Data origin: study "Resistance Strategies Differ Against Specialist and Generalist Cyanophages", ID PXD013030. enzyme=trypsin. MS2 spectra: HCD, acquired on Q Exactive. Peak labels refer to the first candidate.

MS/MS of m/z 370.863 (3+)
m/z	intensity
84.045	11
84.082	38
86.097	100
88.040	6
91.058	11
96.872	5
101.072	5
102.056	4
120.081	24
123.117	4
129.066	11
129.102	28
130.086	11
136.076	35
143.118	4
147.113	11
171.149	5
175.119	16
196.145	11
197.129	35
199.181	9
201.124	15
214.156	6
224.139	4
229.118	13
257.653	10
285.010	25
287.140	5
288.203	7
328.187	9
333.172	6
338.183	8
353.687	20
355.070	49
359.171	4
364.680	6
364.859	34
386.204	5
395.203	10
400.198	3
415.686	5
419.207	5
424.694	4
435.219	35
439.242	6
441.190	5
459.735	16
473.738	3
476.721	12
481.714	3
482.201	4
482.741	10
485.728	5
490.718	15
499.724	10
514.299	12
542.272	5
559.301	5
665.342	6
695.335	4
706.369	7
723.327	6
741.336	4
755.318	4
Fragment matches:
y1 +K: 147.113
y4 +H[+57.0215]AF: 559.301
y5 +F: 706.369
y5++: 353.687
y6++ +Y: 435.219
b7++: 482.741
y1-H2O: 129.102
y1-NH3: 130.086
y4-NH3: 542.272
b2-H2O: 224.139
b5-H2O++: 364.680
b6-H2O++: 400.198
b7-H2O++: 473.738
a1: 101.072
a2: 214.156
precursor-H2O+++: 364.859
imm Q-NH3: 84.045
imm K-NH3: 84.082
imm L/I: 86.097
imm F: 120.081
imm Y: 136.076
Peptide call: QIYFH[+57.0215]AFK
Reliability: tentative